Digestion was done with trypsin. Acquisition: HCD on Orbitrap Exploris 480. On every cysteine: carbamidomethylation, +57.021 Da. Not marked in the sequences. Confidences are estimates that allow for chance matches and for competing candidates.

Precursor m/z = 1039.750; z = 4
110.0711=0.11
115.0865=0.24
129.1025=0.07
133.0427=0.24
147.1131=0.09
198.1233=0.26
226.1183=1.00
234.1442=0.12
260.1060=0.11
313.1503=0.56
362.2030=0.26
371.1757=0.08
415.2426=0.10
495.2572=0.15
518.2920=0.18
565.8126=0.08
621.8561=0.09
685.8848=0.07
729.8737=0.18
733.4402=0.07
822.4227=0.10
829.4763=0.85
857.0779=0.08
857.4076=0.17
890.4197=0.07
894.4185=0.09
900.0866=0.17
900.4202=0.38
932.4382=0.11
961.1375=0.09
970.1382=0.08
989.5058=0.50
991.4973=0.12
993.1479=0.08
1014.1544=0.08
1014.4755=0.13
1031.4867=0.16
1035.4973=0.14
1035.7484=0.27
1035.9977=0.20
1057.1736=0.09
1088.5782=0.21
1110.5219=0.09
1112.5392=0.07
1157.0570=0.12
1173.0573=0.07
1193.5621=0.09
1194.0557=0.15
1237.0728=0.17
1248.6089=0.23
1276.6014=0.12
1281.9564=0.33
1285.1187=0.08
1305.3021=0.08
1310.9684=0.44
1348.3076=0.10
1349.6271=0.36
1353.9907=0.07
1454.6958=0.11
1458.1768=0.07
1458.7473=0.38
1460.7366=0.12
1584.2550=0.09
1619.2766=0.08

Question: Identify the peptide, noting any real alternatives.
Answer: PQSPQQRPPLLQQCCNELHQEEPLCVCPTLK[+27.9949]GASK [0.90]

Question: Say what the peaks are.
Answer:
- immonium H, 110.07
- y1-H2O, 129.10
- immonium C(cam), 133.04
- y1, 147.11
- a2, 198.12
- b2, 226.12
- y2, 234.14
- internal CV, 260.11
- b3, 313.15
- y4, 362.20
- internal PLC, 371.18
- y8++, 415.24
- y9++, 495.26
- y5, 518.29
- b11++, 621.86
- b12++, 685.88
- y13++, 729.87
- b7, 822.42
- y8, 829.48
- b21+++, 857.08
- b21+++ isotope, 857.41
- b22+++, 900.09
- b22+++ isotope, 900.42
- b23+++, 932.44
- b24+++, 970.14
- y9, 989.51
- b17++, 1031.49
- parent-NH3++++, 1035.50
- parent-NH3++++ isotope, 1035.75
- parent-NH3++++ 2nd isotope, 1036.00
- y10, 1088.58
- y19++, 1112.54
- y11, 1248.61
- b21-NH3++, 1276.60
- y32+++, 1281.96
- b21++, 1285.12
- y33+++, 1310.97
- b22++, 1349.63
- b24++, 1454.70
- y13, 1458.75
- b26++, 1584.26
- y27++, 1619.28

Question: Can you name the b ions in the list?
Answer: b2, b3, b7, b11, b12, b17, b21, b22, b23, b24 and b26.

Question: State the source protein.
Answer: (rape) hypothetical protein (BnaC01g43250D, Q42469, Brassica napus), residues 92 to 126 (other genes whose proteins hold it: 3).

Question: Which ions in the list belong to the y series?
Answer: y1, y2, y4, y5, y8, y9, y10, y11, y13, y19, y27, y32 and y33.